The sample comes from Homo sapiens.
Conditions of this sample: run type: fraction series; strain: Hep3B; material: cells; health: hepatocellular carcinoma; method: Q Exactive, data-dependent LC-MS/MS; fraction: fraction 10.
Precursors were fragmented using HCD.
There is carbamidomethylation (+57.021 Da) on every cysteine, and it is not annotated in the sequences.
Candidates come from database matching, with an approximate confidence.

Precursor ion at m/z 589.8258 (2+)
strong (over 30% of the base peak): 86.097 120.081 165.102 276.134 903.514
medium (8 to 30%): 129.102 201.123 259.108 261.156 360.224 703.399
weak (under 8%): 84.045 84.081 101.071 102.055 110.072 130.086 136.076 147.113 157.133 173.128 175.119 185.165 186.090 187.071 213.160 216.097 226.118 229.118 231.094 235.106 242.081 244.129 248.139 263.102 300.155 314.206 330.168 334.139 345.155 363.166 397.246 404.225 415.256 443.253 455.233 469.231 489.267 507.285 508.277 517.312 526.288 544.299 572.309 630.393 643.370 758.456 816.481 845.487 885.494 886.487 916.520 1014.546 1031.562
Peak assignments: 84.045 (imm(E-H2O)) | 84.081 (imm(K-NH3)) | 86.097 (imm(L/I)) | 101.071 (imm(Q)) | 102.055 (imm(E)) | 120.081 (imm(F)) | 129.102 (y_1-H2O) | 130.086 (y_1-NH3) | 147.113 (y_1) | 173.128 (SL-CO internal) | 201.123 (SL internal) | 216.097 (QS internal) | 229.118 (EV internal) | 244.129 (y_2-NH3) | 248.139 (a_2) | 259.108 (b_2-NH3) | 261.156 (y_2) | 276.134 (b_2) | 314.206 (SLL internal) | 330.168 (TEV internal) | 345.155 (b_3-H2O) | 360.224 (y_3) | 363.166 (b_3) | 415.256 (SLLT internal) | 443.253 (y_8-H2O(2+)) | 489.267 (y_4) | 507.285 (y_9-H2O(2+)) | 572.309 (b_5-NH3) | 703.399 (y_6) | 816.481 (y_7) | 886.487 (y_8-NH3) | 903.514 (y_8)
Candidate: FQSLLTEVNK (confidence 99%)
Modifications: none
Explained intensity: 70%
Bond coverage: 7 of 9